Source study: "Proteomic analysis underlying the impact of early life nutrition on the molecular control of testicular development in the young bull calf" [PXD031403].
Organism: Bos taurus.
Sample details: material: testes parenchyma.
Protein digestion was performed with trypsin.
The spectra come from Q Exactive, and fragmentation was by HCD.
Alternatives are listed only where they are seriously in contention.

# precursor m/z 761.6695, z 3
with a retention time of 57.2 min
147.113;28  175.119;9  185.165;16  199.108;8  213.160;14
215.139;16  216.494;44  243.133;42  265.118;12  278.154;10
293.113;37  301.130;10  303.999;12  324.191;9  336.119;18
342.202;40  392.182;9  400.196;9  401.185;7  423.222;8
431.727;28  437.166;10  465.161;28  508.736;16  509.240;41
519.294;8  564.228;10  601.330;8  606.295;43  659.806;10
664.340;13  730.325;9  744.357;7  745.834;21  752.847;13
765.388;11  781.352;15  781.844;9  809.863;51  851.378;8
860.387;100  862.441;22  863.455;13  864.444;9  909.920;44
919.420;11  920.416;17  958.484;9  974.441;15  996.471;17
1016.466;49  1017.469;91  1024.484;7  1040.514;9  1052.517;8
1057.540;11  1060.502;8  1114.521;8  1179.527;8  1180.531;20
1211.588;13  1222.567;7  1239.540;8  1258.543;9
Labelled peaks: 147.113 y1+ | 278.154 y2+ | 336.119 b3+ | 392.182 int(YEV) | 400.196 int(RDQ) | 437.166 a4+ | 465.161 b4+ | 519.294 y4+ | 564.228 b5+ | 659.806 y10++ | 745.834 y12++ | 781.352 y13++ | 809.863 y14++ | 851.378 y15-H2O++ | 860.387 y15++ | 909.920 y16++ | 974.441 y17++ | 1040.514 y8+
Possible peptides:
- GDYEVTGAGDYDYSRDQLMK (confidence 99%)
Modified residues: none | Molecular formula: C97H143N25O37S | Calculated monoisotopic mass: 2281.9797 Da | Mass error: +3.0 ppm | Explained intensity: 33% | Cleavages seen: 11 of 19 | Protein's organism: Bos taurus
Another precursor seems to contribute: ELVYPPDYNPEGK (2+), giving 243.133 b2+ | 342.202 b3+ | 919.420 y8+ | 1016.466 y9+ | 1179.527 y10+